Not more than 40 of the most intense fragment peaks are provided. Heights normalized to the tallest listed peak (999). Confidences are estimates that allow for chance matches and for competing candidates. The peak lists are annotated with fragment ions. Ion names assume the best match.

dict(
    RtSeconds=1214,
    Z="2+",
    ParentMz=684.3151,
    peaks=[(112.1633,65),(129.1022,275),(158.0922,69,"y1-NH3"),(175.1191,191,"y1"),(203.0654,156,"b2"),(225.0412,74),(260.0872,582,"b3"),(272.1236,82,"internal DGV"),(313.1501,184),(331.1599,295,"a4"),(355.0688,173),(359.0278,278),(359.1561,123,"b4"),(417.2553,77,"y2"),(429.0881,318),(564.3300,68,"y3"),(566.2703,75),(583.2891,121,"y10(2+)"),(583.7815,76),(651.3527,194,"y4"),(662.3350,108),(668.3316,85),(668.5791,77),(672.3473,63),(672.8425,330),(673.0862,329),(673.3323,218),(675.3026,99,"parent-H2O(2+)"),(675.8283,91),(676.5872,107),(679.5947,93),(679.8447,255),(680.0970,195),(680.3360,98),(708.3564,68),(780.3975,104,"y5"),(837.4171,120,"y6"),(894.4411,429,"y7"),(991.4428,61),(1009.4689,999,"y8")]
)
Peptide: SDGVDGGESFK(gg)R (confident)
PTMs: a diglycine remnant of ubiquitin on K11 | Elemental formula: C55H86N18O23 | Calculated mass: 1366.6113 Da | Mass error: +3.2 ppm | Share of listed intensity explained: 50% | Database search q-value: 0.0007 | Observed mass: 1366.616 Da

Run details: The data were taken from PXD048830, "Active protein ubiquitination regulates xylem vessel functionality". The biological source of the sample is Arabidopsis thaliana. Experimental condition: material: seedling; treatment: dexamethasone (DEX); dose: 10 uM; time: 6 h; medium: Murashige and Skoog medium; extract: ubiquitin remnant (K-ε-GG) peptide immunoprecipitation. The proteins underwent trypsin digestion. Instrument: Q Exactive Plus (fragmentation by HCD).